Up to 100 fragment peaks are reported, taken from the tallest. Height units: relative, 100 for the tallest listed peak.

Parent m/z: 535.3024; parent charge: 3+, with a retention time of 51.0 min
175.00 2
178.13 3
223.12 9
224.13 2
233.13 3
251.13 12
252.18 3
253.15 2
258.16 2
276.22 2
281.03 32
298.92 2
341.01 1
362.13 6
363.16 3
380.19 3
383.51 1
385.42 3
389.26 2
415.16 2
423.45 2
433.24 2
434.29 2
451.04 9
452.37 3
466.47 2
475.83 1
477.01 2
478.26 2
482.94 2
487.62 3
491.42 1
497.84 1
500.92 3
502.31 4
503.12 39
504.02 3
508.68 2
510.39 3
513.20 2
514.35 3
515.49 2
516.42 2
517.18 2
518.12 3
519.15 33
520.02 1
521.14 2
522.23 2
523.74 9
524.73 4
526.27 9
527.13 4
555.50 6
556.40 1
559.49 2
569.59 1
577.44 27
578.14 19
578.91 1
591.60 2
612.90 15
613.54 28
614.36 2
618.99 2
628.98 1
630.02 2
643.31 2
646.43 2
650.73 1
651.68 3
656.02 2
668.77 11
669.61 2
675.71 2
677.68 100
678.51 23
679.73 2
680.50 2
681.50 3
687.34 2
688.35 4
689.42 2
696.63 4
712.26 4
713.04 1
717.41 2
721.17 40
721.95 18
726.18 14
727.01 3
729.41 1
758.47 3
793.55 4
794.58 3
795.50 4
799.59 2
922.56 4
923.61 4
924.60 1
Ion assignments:
- a2, 223.12
- b2-H2O, 233.13
- b2, 251.13
- b3-H2O, 362.13
- b3, 380.19
- b4, 451.04
- b10++, 523.74
- y11++, 577.44
- y12++, 612.90
- y13-H2O++ or y13-NH3++, 668.77
- y13++, 677.68
- y6, 687.34
- y14++, 721.17
- y7, 758.47
Peptide matches:
1. YSEAPANIAEAIVKK (99%)
Mods: none; Elemental formula: C72H118N18O23; Theoretical neutral mass: 1602.8617 Da; Error: +14.7 ppm; Share of listed intensity explained: 39%; Cleavages seen: 7 of 14; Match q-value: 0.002; Neutral mass: 1602.885 Da; Residues the ladder does not order: P5-I8, A11-K15

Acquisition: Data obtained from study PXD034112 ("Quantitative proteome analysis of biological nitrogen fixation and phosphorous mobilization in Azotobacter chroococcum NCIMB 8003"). Recorded for this sample: organism: Azotobacter chroococcum; strain: NCIMB 8003; material: cells. Peptides were produced with trypsin as the protease. Acquisition: CID on Orbitrap Fusion. Expect fragment mass errors of up to 0.5 m/z.